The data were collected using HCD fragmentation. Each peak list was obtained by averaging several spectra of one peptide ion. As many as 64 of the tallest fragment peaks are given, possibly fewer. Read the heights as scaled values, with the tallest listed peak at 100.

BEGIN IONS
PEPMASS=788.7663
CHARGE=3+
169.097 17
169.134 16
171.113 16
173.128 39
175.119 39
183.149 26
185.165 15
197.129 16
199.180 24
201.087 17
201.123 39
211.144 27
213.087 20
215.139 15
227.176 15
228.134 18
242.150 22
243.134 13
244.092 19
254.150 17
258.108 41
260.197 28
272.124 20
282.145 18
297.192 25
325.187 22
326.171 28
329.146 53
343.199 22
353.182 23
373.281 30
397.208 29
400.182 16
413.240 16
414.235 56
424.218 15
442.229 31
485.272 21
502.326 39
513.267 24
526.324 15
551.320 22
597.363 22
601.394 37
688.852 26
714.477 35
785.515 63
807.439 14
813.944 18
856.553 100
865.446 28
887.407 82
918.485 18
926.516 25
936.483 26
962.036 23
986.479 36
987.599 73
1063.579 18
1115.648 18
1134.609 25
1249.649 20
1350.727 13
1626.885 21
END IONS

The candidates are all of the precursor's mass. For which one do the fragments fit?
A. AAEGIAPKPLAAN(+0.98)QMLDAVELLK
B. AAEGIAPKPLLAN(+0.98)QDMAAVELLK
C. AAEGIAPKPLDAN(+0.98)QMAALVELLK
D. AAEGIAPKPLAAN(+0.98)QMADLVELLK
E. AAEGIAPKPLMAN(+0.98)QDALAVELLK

Answer C: AAEGIAPKPLDAN(+0.98)QMAALVELLK. Matched b and y ion counts: 12 for A, 12 for B, 20 for C, 13 for D and 14 for E.

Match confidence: almost certain
Annotated peaks: 169.097 -> AP internal | 171.113 -> GI internal | 183.149 -> PL-CO internal | 199.180 -> LL-CO internal | 201.087 -> AE internal | 211.144 -> PL internal | 215.139 -> EL-CO internal | 227.176 -> LL internal | 242.150 -> GIA internal | 243.134 -> EL internal | 244.092 -> N(+0.98)Q internal | 258.108 -> AEG internal | 260.197 -> y2 | 272.124 -> b3 | 297.192 -> APK internal | 326.171 -> PLD internal | 329.146 -> b4 | 373.281 -> y3 | 397.208 -> PLDA internal | 413.240 -> ALVE internal | 414.235 -> a5 | 424.218 -> b5-H2O | 442.229 -> b5 | 485.272 -> a6 | 502.326 -> y4 | 513.267 -> b6 | 551.320 -> PKPLD internal | 601.394 -> y5 | 714.477 -> y6 | 785.515 -> y7 | 813.944 -> y15²⁺ | 856.553 -> y8 | 926.516 -> y17²⁺ | 962.036 -> y18²⁺ | 987.599 -> y9 | 1063.579 -> b11 | 1115.648 -> y10 | 1134.609 -> b12 | 1249.649 -> b13 | 1626.885 -> y15